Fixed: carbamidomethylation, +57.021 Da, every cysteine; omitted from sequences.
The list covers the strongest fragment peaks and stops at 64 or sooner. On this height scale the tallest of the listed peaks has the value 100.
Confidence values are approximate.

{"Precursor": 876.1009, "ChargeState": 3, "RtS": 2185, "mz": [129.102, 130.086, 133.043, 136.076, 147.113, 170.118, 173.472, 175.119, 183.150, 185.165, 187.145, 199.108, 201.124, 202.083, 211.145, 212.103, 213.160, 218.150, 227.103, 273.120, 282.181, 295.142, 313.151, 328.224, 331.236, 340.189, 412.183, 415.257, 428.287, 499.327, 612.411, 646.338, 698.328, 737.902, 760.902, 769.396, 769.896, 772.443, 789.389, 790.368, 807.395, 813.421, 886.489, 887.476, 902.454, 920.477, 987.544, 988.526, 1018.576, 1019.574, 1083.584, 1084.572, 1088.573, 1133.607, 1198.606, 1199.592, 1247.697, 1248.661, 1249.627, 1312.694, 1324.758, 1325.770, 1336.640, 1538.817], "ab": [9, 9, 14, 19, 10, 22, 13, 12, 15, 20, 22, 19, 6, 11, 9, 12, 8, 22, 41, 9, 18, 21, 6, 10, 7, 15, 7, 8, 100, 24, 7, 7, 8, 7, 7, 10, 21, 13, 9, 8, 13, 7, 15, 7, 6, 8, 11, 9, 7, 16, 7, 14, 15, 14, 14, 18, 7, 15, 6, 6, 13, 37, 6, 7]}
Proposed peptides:
1) YDNSLK(hib)IVSNASCTTNCLAPLAK (prob. 0.90)
Formula: C111H184N30O39S2 | Calculated monoisotopic mass: 2625.2778 Da | Precursor mass error: +1.2 ppm | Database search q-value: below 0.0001 | Neutral mass: 2625.281 Da | Order taken from the database: Y1-K6, V8-A11, S12-C13
Annotated peaks: y1-18 (129.102), y1-17 (130.086), Imm-C(cam) (133.043), Imm-Y (136.076), y1 (147.113), y2-17 (201.124), y2 (218.150), int. SNA (273.120), int. LAP (282.181), y3 (331.236), int. SLK(hib) (415.257), y4 (428.287), y5 (499.327), y6 (612.411), b11^2 (646.338), y7 (772.443), b6-18 (789.389), b6-17 (790.368), b6 (807.395), y8 (886.489), b7-18 (902.454), b7 (920.477), y9 (987.544), y10 (1088.573)

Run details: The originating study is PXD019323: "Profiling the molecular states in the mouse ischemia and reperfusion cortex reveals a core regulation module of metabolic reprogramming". Derived from Mus musculus. The protease used was trypsin. MS/MS on Q Exactive Plus, fragmentation by HCD.